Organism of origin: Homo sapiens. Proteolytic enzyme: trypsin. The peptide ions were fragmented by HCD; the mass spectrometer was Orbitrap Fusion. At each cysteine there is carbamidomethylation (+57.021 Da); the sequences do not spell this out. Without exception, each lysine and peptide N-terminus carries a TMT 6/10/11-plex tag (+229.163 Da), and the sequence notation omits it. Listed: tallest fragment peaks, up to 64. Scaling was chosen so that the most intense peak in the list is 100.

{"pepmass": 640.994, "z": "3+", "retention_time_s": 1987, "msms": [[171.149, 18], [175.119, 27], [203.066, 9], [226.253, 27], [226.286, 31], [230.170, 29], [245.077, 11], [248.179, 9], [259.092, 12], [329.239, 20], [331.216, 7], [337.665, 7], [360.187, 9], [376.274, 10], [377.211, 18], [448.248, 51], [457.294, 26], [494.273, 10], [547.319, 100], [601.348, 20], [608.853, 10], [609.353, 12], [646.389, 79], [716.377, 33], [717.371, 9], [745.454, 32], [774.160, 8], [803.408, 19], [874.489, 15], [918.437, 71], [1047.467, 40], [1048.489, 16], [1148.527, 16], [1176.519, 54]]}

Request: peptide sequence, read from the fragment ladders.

From precursor m/z 640.994 and charge 3+, the neutral mass comes to 1919.960 Da.

y series, read from the C-terminus, starting from water plus a proton (19.018):
y1 175.119: +156.101 = R
y3 377.211: +202.092 = possibly A + M, or T + T
y4 448.248: +71.037 = A
y5 547.319: +99.071 = V
y6 646.389: +99.070 = V
y7 745.454: +99.065 = V
y8 874.489: +129.035 = E
Gap from the last y ion to MH+: 1046.48 = residues left unassigned

b series read N-terminus first; origin at a proton (1.007):
b1 329.239: +328.232 = V with the terminal +229.16
b2 457.294: +128.055 = Q
b4 601.348: +144.054 = possibly G + S
b5 716.377: +115.029 = D
b6 803.408: +87.031 = S
b7 918.437: +115.029 = D
b8 1047.467: +129.030 = E
b9 1176.519: +129.052 = E

Partial sequence: VQ{144.054}DSDEEVVVA{202.092}R.

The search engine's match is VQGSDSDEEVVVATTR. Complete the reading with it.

The gap of 144.054 is GS, calculated 144.053.
The gap of 202.092 is TT, calculated 202.095.
Calculated mass 1919.964 Da; observed 1919.960 Da.

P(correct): 99%
Peak annotations:
  547.319 y5
  646.389 y6
  918.437 b7
  1176.519 b9
  448.248 y4
  1047.467 b8
  716.377 b5
  745.454 y7
  230.170 whole tag
  175.119 y1
  457.294 b2
  329.239 b1
  601.348 b4
  803.408 b6
  377.211 y3
  1148.527 a9
  874.489 y8
  259.092 int(EE)
  245.077 int(DE)
  360.187 y3-17
  203.066 int(SD)